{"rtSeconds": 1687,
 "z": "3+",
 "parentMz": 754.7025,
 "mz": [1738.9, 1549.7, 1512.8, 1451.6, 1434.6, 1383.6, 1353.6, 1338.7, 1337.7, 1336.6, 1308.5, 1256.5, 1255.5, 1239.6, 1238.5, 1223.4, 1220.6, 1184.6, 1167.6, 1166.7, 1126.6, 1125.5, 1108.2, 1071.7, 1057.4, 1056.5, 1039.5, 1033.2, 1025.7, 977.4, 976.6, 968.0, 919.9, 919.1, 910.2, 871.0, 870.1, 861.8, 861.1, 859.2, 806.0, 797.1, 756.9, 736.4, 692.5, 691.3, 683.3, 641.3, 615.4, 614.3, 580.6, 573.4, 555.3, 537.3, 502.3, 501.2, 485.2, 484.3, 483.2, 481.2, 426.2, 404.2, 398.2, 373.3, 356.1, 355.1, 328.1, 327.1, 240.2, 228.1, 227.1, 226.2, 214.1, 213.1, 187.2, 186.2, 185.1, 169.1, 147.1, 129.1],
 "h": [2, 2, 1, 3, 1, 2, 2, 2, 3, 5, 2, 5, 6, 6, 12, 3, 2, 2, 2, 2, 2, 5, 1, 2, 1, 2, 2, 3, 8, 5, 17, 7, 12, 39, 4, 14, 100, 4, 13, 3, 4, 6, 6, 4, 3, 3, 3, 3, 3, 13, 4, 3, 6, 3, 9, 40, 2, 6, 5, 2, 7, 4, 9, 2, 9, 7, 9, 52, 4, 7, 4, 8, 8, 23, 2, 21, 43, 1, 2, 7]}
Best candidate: VINVPEEKAQS[+79.9663]EEDIPKEK, leaning, 65%
Peaks accounted for: y15-H3PO4(2+) or y14(2+) (870.1), b3 (327.1), a2 (185.1), y4 (501.2), y15(2+) (919.1), b2 (213.1), y17-H3PO4(2+) (976.6), y5 (614.3), a4 (398.2), y4 iso1 (502.3), y17(2+) (1025.7), y1-H2O (129.1), b4 (426.2), y4-NH3 (484.3), y11-H3PO4 (1255.5), y13-H3PO4(2+) (756.9), y4-H2O (483.2), y11-H3PO4 iso1 (1256.5), y11-NH3 (1336.6), y3 (404.2), y13(2+) (806.0), y12-H3PO4(2+) (692.5), y11-NH3 iso1 (1337.7), y5 iso1 (615.4), y18-H3PO4(2+) (1033.2), y15-H3PO4 (1738.9), y12-H3PO4 (1383.6), y10-H3PO4 (1184.6), y4-NH3 iso1 (485.2), y9-H3PO4 (1056.5), y11 (1353.6), y1 (147.1), y9-H3PO4 iso1 (1057.4), y13-H3PO4 (1512.8)

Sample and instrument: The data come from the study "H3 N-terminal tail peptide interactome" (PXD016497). The biological source of the sample is Xenopus laevis. The sample: material: egg extract; extract: biotinylated H3.3 N-terminal tail peptide pull-down, streptavidin beads. Peptides were generated by digestion with trypsin. Run on Orbitrap Fusion, fragmented with HCD. Fragment masses are of low resolution, good to about 0.5 m/z.